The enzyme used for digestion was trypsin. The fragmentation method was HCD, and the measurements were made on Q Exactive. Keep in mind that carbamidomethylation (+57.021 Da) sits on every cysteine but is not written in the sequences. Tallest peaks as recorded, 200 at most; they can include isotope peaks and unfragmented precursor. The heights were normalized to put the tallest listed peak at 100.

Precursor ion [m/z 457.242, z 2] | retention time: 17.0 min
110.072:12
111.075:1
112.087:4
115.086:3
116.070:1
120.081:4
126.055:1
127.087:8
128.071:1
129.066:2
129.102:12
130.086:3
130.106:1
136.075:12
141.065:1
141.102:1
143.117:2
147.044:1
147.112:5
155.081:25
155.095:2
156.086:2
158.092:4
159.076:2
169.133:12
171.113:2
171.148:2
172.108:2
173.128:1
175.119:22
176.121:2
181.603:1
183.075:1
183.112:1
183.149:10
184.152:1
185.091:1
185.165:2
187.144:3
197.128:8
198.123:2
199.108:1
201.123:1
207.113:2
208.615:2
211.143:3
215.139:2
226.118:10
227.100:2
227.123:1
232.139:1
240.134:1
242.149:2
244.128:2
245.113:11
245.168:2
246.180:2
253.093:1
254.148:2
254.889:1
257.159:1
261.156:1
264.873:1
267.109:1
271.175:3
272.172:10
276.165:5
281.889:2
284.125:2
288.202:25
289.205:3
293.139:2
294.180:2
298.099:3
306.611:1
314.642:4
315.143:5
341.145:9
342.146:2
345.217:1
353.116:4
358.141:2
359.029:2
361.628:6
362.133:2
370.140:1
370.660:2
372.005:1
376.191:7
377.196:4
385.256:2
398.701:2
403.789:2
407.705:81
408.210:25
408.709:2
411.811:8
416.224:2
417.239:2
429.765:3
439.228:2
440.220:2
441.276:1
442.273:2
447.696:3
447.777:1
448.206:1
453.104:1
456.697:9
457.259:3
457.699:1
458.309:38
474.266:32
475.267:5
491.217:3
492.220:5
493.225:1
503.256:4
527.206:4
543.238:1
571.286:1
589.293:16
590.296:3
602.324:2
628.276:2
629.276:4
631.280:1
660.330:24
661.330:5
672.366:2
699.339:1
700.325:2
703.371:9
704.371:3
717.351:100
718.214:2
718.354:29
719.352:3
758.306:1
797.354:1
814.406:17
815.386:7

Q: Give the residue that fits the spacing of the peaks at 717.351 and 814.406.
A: They sit 97.055 apart, and that matches proline (P) (residue mass 97.053).

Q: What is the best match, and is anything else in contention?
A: VPGADGELR
Posterior probability: 0.99
Other possibilities: none

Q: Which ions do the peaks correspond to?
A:
immonium R-NH3	112.087
int(PG-CO)	127.087
int(GA)	129.066
int(PG)	155.081
int(PG) isotope	156.086
y(1)-NH3	158.092
a(2)	169.133
y(1)	175.119
y(1) isotope	176.121
b(2)	197.128
int(PGA)	226.118
int(PGA) isotope	227.123
b(3)	254.148
y(2)-NH3	271.175
y(2)	288.202
y(2) isotope	289.205
int(PGAD)	341.145
int(PGAD) isotope	342.146
y(8)-H2O 2+	398.701
y(8) 2+	407.705
y(8) 2+ isotope	408.210
y(8) 2+ 2nd isotope	408.709
y(4)	474.266
y(4) isotope	475.267
int(PGADGE)	527.206
y(5)-H2O	571.286
y(5)	589.293
y(5) isotope	590.296
y(6)	660.330
y(6) isotope	661.330
y(7)-H2O	699.339
y(7)-NH3	700.325
y(7)	717.351
y(7) isotope	718.354
y(7) 2nd isotope	719.352
y(8)	814.406

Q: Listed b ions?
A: b2 and b3.

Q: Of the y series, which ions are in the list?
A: y1, y2, y4, y5, y6, y7 and y8.

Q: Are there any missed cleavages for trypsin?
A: No missed sites.

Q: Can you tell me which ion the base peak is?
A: At m/z 717.351: y(7), corresponding to the last 7 residues (GADGELR), charge 1+.